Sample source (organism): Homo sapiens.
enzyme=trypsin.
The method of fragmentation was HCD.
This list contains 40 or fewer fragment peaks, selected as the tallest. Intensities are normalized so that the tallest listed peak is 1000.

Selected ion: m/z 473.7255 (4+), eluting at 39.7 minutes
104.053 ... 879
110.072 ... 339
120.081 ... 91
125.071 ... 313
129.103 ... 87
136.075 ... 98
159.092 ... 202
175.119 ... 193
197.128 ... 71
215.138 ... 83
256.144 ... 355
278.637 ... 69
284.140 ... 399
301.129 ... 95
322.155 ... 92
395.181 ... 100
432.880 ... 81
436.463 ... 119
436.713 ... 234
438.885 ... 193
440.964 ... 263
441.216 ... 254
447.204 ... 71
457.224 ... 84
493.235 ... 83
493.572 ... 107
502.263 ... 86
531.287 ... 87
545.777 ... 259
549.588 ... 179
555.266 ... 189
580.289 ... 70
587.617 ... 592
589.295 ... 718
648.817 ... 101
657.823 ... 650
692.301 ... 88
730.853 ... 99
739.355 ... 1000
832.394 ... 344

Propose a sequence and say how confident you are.
MPWYHSSLTREEAER, 99%

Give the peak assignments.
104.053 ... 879 immonium M
110.072 ... 339 immonium H
120.081 ... 91 ?
125.071 ... 313 ?
129.103 ... 87 ?
136.075 ... 98 immonium Y
159.092 ... 202 immonium W
175.119 ... 193 y1
197.128 ... 71 internal LT-H2O
215.138 ... 83 internal LT
256.144 ... 355 internal PW-CO
278.637 ... 69 ?
284.140 ... 399 internal PW
301.129 ... 95 internal YH
322.155 ... 92 ?
395.181 ... 100 ?
432.880 ... 81 ?
436.463 ... 119 ?
436.713 ... 234 y7-H2O 2+
438.885 ... 193 y11 3+
440.964 ... 263 y14 4+
441.216 ... 254 y14 4+ isotope
447.204 ... 71 internal PWY
457.224 ... 84 ?
493.235 ... 83 y12 3+
493.572 ... 107 y12 3+ isotope
502.263 ... 86 y8 2+
531.287 ... 87 ?
545.777 ... 259 y9 2+
549.588 ... 179 ?
555.266 ... 189 y13 3+
580.289 ... 70 y10-H2O 2+
587.617 ... 592 y14 3+
589.295 ... 718 y10 2+
648.817 ... 101 y11-H2O 2+
657.823 ... 650 y11 2+
692.301 ... 88 ?
730.853 ... 99 ?
739.355 ... 1000 y12 2+
832.394 ... 344 y13 2+